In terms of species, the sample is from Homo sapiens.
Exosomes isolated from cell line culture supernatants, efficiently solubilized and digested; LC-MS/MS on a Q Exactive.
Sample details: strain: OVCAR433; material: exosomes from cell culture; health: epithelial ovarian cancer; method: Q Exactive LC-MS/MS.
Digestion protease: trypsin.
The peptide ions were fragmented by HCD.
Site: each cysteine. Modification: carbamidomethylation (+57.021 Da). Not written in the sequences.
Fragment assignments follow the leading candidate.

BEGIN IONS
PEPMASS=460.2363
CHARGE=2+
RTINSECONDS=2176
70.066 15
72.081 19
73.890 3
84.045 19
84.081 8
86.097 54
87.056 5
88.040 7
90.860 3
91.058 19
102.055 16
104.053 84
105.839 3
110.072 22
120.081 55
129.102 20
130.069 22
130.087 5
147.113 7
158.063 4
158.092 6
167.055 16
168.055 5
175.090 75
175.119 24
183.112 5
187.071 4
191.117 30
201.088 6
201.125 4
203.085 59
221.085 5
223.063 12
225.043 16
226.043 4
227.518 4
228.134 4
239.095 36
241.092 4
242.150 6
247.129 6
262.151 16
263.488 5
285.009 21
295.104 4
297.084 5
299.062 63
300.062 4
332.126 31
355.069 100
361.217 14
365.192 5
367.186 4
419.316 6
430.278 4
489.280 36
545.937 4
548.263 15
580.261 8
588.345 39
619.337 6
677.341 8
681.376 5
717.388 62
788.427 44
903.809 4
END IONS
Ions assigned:
72.081  immonium V
84.045  immonium E-H2O
102.055  immonium E
104.053  immonium M
158.092  y1-NH3
175.090  a2
175.119  y1
201.088  int(AE)
203.085  b2
228.134  int(VQ)
262.151  y2
332.126  b3
361.217  y3
489.280  y4
588.345  y5
717.388  y6
788.427  y7
Best match: MAEVQVSR
Match probability: 99%
Other possibilities: nothing close
Modified residues: none | Molecular formula: C37H66N12O13S | Calculated monoisotopic mass: 918.4593 Da | Precursor mass error: -1.4 ppm | Intensity explained: 45% | Order not fixed by the main ion series: none